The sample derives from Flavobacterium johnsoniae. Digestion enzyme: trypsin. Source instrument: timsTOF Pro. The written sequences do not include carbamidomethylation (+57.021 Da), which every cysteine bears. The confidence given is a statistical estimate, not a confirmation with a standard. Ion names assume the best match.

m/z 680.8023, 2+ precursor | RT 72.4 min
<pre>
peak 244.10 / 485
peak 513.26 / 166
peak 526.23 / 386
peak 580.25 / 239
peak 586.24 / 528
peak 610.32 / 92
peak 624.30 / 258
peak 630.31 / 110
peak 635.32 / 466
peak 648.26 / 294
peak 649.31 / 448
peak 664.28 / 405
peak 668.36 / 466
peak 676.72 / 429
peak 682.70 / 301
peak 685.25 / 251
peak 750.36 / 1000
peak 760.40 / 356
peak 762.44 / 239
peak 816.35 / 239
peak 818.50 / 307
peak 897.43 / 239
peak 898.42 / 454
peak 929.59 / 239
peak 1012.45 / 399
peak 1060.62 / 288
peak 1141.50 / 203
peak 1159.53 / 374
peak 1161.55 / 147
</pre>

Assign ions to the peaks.
ion	m/z
y5+	649.31
y6+	750.36
y7+	897.43
y8+	1012.45
y9-H2O+	1141.50
y9+	1159.53

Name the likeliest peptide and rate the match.
  NSFDFTMNWAK (0.99)

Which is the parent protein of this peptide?
Type I restriction enzyme endonuclease subunit (Fjoh_4396, A5FBL4), residues 226 to 236.

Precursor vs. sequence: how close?
The calculated m/z equals 680.8032; accordingly, the error equals -1.3 ppm.